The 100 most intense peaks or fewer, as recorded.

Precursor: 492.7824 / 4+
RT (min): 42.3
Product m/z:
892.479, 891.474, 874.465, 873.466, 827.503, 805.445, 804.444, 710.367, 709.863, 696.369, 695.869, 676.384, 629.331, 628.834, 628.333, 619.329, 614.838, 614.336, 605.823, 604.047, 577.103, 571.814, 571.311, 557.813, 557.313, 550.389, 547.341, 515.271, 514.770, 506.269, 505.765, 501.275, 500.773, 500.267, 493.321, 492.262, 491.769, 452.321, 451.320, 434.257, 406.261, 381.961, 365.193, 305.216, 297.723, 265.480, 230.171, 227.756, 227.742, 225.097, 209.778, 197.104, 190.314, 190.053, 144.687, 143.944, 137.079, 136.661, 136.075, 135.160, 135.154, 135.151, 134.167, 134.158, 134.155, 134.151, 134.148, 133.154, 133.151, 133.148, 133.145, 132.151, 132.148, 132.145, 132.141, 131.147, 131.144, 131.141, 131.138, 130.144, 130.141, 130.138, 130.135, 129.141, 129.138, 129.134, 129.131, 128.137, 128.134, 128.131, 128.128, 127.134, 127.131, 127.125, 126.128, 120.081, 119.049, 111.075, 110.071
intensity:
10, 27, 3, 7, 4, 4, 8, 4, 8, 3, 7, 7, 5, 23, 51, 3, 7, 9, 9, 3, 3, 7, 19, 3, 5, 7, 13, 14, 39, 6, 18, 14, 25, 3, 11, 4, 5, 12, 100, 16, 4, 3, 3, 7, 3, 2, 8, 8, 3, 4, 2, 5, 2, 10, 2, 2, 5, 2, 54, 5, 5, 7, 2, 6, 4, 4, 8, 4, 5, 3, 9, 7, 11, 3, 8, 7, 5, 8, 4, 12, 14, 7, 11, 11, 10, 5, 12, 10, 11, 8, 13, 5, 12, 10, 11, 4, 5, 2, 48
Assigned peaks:
- 110.071: imm. H
- 111.075: imm. H isotope
- 126.128: reporter
- 127.125: reporter
- 127.131: reporter
- 127.134: reporter
- 128.128: reporter
- 128.131: reporter
- 128.134: reporter
- 128.137: reporter
- 129.131: reporter
- 129.134: reporter
- 129.138: reporter
- 129.141: reporter
- 130.135: reporter
- 130.138: reporter
- 130.141: reporter
- 130.144: reporter
- 131.138: reporter
- 131.141: reporter
- 131.144: reporter
- 131.147: reporter
- 132.141: reporter
- 132.145: reporter
- 132.148: reporter
- 132.151: reporter
- 133.145: reporter
- 133.148: reporter
- 133.151: reporter
- 133.154: reporter
- 134.148: reporter
- 134.151: reporter
- 134.155: reporter
- 134.158: reporter
- 135.151: reporter
- 135.154: reporter
- 135.160: reporter
- 136.075: imm. Y
- 137.079: imm. Y isotope
- 197.104: internal SH-CO
- 225.097: internal SH
- 305.216: tag ion
- 365.193: internal HIN
- 406.261: a1
- 434.257: b1
- 451.320: y1
- 452.321: y1 isotope
- 505.765: b6-H2O++
- 506.269: b6-H2O++ isotope
- 514.770: b6++
- 515.271: b6++ isotope
- 547.341: b2
- 550.389: y2
- 571.311: b7++
- 571.814: b7++ isotope
- 619.329: b8-H2O++
- 628.333: b8++
- 628.834: b8++ isotope
- 629.331: b8++ 2nd isotope
- 676.384: b3
- 709.863: b9++
- 710.367: b9++ isotope
- 804.444: b4
- 805.445: b4 isotope
- 873.466: b5-H2O
- 874.465: b5-H2O isotope
- 891.474: b5
- 892.479: b5 isotope
Proposed sequence: [+304.2071]-ELEQSHINYVK[+304.2071] - 0.99
Modified residues: a TMTpro tag on the N-terminus and a TMTpro tag on K11
Chemical formula: C76[13C]14H144N18[15N]4O26
Intensity explained: 83%
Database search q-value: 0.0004
Organism: Homo sapiens
Observed mass: 1967.100 Da

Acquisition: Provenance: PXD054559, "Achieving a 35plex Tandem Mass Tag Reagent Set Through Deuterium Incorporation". The specimen is from Homo sapiens. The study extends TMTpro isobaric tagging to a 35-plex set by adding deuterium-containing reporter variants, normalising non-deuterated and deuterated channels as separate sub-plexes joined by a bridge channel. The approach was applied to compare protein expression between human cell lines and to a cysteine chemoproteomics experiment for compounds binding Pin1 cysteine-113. Conditions of this sample: material: cells. Proteins were cut into peptides with trypsin. Fragmented by HCD.